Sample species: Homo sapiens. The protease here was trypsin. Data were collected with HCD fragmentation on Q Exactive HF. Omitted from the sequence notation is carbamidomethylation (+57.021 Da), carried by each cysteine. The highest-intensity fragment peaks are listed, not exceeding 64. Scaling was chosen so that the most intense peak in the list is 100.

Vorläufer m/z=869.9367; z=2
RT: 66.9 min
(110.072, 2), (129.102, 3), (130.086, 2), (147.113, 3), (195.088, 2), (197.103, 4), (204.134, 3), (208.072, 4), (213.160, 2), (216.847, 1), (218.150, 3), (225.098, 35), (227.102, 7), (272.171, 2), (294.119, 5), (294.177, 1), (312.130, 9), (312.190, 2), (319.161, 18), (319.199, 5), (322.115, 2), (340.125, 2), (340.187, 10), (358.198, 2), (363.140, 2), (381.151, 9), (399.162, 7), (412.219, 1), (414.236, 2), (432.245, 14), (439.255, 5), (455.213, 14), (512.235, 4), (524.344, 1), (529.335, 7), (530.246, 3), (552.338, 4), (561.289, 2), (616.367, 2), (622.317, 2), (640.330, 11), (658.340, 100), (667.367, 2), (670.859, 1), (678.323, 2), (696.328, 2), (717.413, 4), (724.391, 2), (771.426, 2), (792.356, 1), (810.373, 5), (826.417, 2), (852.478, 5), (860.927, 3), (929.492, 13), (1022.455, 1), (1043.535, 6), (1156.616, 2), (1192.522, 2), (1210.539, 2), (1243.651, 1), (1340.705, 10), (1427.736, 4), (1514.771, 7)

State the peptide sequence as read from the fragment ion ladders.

The uncharged mass of the precursor at m/z 869.9367 (2+) is 1737.859 Da.

y ions, from the C-terminus, starting at water plus a proton (19.018):
y1 147.113: +128.095 = K
y2 218.150: +71.037 = A
y3 319.199: +101.049 = T
y5 529.335: +210.136 = possibly L/I + P
y6 616.367: +87.032 = S
y7 717.413: +101.046 = T
y9 929.492: +212.079 = possibly D + P
y10 1043.535: +114.043 = N
y11 1156.616: +113.081 = L/I
y12 1243.651: +87.035 = S
y13 1340.705: +97.054 = P
y14 1427.736: +87.031 = S
y15 1514.771: +87.035 = S
Final y -> MH+: 224.10 = possibly H + S

Starting from a proton (1.007), the b series reads from the N-terminus:
b2 225.098: +224.091 = possibly H + S
b3 312.130: +87.032 = S
b4 399.162: +87.032 = S
b? 696.328: +297.166 = an unresolved gap
b? 810.373: +114.045 = N
b? 1022.455: +212.082 = possibly D + P
b? 1210.539: +188.084 = possibly S + T

From these steps alone: [224.091]SSPSLN[212.082]TS[210.136]TAK. Any L could be I.

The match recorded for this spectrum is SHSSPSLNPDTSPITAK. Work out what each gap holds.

- SH: calculated 224.091, observed 224.091
- PD: calculated 212.080, observed 212.082
- PI: calculated 210.137, observed 210.136
Calculated mass 1737.853 Da; observed 1737.859 Da.

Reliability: confident
Annotated peaks: b2 (225.098), y9 (929.492), y13 (1340.705), b3 (312.130), b4-18 (381.151), y5 (529.335), b4 (399.162), y15 (1514.771), y10 (1043.535), b8 (810.373), y3 (319.199), b3-18 (294.119), y14 (1427.736), y7 (717.413), a2 (197.103), y1 (147.113), prec-18^2 (860.927), y1-18 (129.102), y2 (218.150), b7 (696.328), y6 (616.367), PIT internal (312.190), b7-18 (678.323), immonium H (110.072), y11 (1156.616), b12-18 (1192.522), b12 (1210.539), y16^2 (826.417), y1-17 (130.086), y12 (1243.651), b10 (1022.455), PSLN internal (412.219), b8-18 (792.356), y13^2 (670.859)